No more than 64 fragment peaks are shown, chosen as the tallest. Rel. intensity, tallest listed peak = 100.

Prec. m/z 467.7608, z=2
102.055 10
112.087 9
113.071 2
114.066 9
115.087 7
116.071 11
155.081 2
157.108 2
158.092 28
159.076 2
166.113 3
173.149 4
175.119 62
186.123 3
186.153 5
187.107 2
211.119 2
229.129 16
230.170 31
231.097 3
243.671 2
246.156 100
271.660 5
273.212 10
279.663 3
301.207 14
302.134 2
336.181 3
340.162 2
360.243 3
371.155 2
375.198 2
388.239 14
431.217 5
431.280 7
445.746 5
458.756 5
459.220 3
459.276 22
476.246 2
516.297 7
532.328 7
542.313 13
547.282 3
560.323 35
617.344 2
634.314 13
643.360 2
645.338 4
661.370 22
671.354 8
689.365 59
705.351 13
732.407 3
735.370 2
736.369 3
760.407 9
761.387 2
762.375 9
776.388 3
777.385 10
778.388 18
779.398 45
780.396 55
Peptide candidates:
- [+229.1629]-ASATEAR	near certain, 99%
Mods: a TMT 6/10/11-plex tag on the N-terminus
Molecular formula: C35[13C]4H68N11[15N]O14
Precursor error: -1.3 ppm
Share of listed intensity explained: 67%
Bonds covered: 6 of 6
Measured neutral mass: 933.507 Da
Ions assigned: y1 (175.119), y2 (246.156), y3 (375.198), y4 (476.246), y5 (547.282), y6 (634.314), b1 (301.207), b2 (388.239), b3 (459.276), b4 (560.323), b5 (689.365), b6 (760.407), y1-18 (157.108), y1-17 (158.092), y2-17 (229.129), y4-17 (459.220), b4-18 (542.313), b5-18 (671.354), a1 (273.212), a2 (360.243), a3 (431.280), a4 (532.328), a5 (661.370), a6 (732.407), precursor-18^2 (458.756), internal SA (159.076), internal TE (231.097), internal ATE (302.134), Imm-E (102.055), Imm-R-17 (112.087), intact tag (230.170)

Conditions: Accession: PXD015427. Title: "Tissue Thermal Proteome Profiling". Source organism: Rattus norvegicus. enzyme=trypsin. Instrument: Q Exactive, HCD.